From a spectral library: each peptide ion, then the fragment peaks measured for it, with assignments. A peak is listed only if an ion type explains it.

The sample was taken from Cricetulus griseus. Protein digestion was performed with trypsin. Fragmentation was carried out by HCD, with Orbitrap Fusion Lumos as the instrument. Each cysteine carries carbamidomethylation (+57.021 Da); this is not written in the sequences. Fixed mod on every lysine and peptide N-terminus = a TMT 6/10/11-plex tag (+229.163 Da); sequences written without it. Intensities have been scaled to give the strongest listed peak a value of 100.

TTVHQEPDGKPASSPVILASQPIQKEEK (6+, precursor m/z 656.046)
230.17: 29 tag ion,
376.28: 15 y1,
398.73: 12 b5 2+,
463.25: 28 b6 2+,
487.31: 6 y2-H2O,
496.31: 7 y4 2+,
505.32: 7 y2,
517.96: 16 b10 3+,
531.33: 8 b3,
560.34: 15 y5 2+,
616.89: 11 y6 2+,
632.01: 21 b14 3+,
634.36: 8 y3,
650.38: 8 b4-H2O,
664.36: 6 b15 3+,
665.41: 100 y7 2+,
668.39: 11 b4,
697.38: 50 b16 3+,
720.93: 10 y8-NH3 2+,
735.08: 14 b17 3+,
772.96: 16 y9 2+,
776.43: 10 b10 2+,
808.48: 13 y10 2+,
865.02: 5 y11 2+,
925.49: 9 b6,
938.50: 5 b14-H2O 2+,
1045.57: 11 b16 2+
Reliability: confident

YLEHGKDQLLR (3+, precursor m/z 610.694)
158.09: 7 y1-NH3,
175.12: 61 y1,
230.17: 100 tag ion,
271.18: 7 y2-NH3,
288.20: 7 y2,
365.24: 17 a1,
386.71: 7 b4 2+,
393.23: 36 b1,
506.32: 23 b2,
529.35: 76 y4,
529.83: 10 y7 2+,
530.32: 7 internal GKD,
598.36: 27 y8 2+,
605.02: 7 prec-NH3 3+,
607.37: 11 a3,
635.36: 56 b3,
644.37: 8 y5,
651.37: 46 b7 2+,
662.88: 10 y9 2+,
667.37: 9 internal HGKD,
715.40: 26 b8 2+,
719.42: 17 y10 2+,
771.94: 11 b9 2+,
772.43: 12 b4,
1058.65: 13 y7,
1195.71: 8 y8
Reliability: confident

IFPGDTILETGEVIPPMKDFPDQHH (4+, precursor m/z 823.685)
120.08: 7 F immonium,
156.08: 29 y1,
159.08: 6 internal TG,
187.07: 12 internal GE,
213.09: 6 internal PD,
215.14: 6 internal TI,
229.12: 5 internal EV,
230.17: 29 tag ion,
243.13: 11 internal LE,
270.11: 9 internal PGD,
275.13: 14 y2-H2O,
286.14: 13 internal GEV,
288.12: 20 internal ETG,
293.14: 7 y2,
315.26: 6 a1,
343.26: 20 b1,
387.19: 9 internal GDTI,
404.17: 6 y3-NH3,
421.19: 5 y3,
490.32: 46 b2,
633.27: 11 y5,
644.40: 10 b4,
683.41: 5 internal PPMK,
701.39: 7 internal PMKD,
740.87: 8 y10 2+,
759.42: 59 b5,
780.34: 13 y6,
789.39: 46 y11 2+,
798.44: 30 internal PPMKD,
842.46: 39 b6-H2O,
845.93: 5 y12 2+,
860.47: 100 b6,
945.51: 14 internal PPMKDF,
945.56: 8 a7,
955.55: 7 b7-H2O,
973.56: 68 b7,
1086.64: 19 b8,
1215.68: 13 b9,
1480.72: 9 y10,
1577.77: 27 y11
Reliability: confident